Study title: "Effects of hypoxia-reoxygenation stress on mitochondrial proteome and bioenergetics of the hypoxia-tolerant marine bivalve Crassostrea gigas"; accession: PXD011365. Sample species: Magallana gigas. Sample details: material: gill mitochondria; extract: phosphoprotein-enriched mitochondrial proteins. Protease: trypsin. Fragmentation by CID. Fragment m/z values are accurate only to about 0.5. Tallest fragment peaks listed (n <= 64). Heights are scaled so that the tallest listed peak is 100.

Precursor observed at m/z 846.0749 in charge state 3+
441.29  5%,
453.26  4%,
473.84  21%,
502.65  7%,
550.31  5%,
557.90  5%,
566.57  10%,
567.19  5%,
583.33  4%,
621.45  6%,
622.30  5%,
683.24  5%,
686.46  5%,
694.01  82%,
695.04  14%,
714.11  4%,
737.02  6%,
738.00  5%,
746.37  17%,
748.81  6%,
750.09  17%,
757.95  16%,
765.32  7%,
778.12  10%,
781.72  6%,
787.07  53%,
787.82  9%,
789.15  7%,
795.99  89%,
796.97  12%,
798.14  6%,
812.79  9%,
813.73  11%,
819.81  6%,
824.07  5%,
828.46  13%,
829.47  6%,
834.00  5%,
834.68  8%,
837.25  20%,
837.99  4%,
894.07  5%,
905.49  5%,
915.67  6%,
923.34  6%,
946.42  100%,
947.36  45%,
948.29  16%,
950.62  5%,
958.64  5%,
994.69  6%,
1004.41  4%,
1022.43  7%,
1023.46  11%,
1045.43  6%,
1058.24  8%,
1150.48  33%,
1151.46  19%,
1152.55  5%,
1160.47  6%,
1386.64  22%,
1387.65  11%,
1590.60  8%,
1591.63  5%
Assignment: LHEEQGAGTVQPEDVPVEAQC[Propionamide]TK (fair)
Matched peaks: 550.31 (y4) | 750.09 (y6) | 946.42 (y8) | 473.84 (y8++) | 1045.43 (y9) | 1160.47 (y10) | 1386.64 (y12) | 694.01 (y12++) | 757.95 (y13++) | 950.62 (y18++) | 765.32 (b7) | 923.34 (b9) | 1022.43 (b10) | 1150.48 (b11) | 746.37 (b14++) | 1590.60 (b15) | 795.99 (b15++) | 894.07 (b17++) | 958.64 (b18++) | 1058.24 (b20++) | 748.81 (y13-H2O++) | 1004.41 (b10-H2O) | 787.07 (b15-H2O++) | 947.36 (y8 iso1) | 1151.46 (b11 iso1) | 1387.65 (y12 iso1) | 1591.63 (b15 iso1)